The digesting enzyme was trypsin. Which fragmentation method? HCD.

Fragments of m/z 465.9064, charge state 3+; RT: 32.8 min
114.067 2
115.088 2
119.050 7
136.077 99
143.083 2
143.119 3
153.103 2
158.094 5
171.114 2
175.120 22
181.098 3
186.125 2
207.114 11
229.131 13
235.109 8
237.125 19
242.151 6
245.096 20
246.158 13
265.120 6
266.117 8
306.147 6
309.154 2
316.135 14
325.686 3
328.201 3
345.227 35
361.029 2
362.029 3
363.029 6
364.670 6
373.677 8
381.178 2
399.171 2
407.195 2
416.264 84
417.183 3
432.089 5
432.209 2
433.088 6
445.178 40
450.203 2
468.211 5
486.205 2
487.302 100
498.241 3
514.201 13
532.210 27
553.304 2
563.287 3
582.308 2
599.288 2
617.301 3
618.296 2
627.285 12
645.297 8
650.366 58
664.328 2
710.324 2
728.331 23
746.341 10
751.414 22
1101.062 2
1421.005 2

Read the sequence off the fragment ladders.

The precursor ion (m/z 465.9064, charge 3+) has a neutral mass of 1394.697 Da.

y-ion series, C-terminus onward, starting at 19.018 (water plus a proton):
y1 175.120: +156.102 = R
y2 246.158: +71.038 = A
y3 345.227: +99.069 = V
y4 416.264: +71.037 = A
y5 487.302: +71.038 = A
y6 650.366: +163.064 = Y
y7 751.414: +101.048 = T
Whole peptide (MH+) minus the last y ion: 644.29 = a stretch that the mass alone does not identify

b series (read from the N-terminus; start 1.007, a proton):
b2 245.096: +244.089 = a gap (could be D + E, or M(+15.99) + P, in either order)
b3 316.135: +71.039 = A
b4 445.178: +129.043 = E
b5 532.210: +87.032 = S
b6 645.297: +113.087 = L/I
b7 746.341: +101.044 = T

The steps fix [244.089]AESLTYAAVAR, where a mass stands for residues that they leave open. Leu and Ile weigh the same, so both are written L.

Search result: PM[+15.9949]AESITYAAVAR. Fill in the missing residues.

The gap of 244.089 is PM[+15.9949], calculated 244.088.
Whole peptide: calculated 1394.686 Da, measured 1394.697.

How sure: 0.99
Assigned peaks: y5+ 487.302, imm. Y 136.077, y4+ 416.264, y6+ 650.366, b4+ 445.178, y3+ 345.227, b5+ 532.210, b7-H2O+ 728.331, y1+ 175.120, y7+ 751.414, b2+ 245.096, internal TY-CO 237.125, b3+ 316.135, b5-H2O+ 514.201, y2-NH3+ 229.131, y2+ 246.158, b6-H2O+ 627.285, internal YA-CO 207.114, b7+ 746.341, b6+ 645.297, internal YA 235.109, internal YAA 306.147, internal TY 265.120, internal AAV 242.151, y1-NH3+ 158.094, b5-CH4SO+ 468.211, b2-CH4SO+ 181.098, a6+ 617.301, y3-NH3+ 328.201, y6++ 325.686, internal AV-CO 143.119, a4+ 417.183, internal AA-CO 115.088, internal AV 171.114, internal TYAA 407.195, b4-CH4SO+ 381.178, internal AA 143.083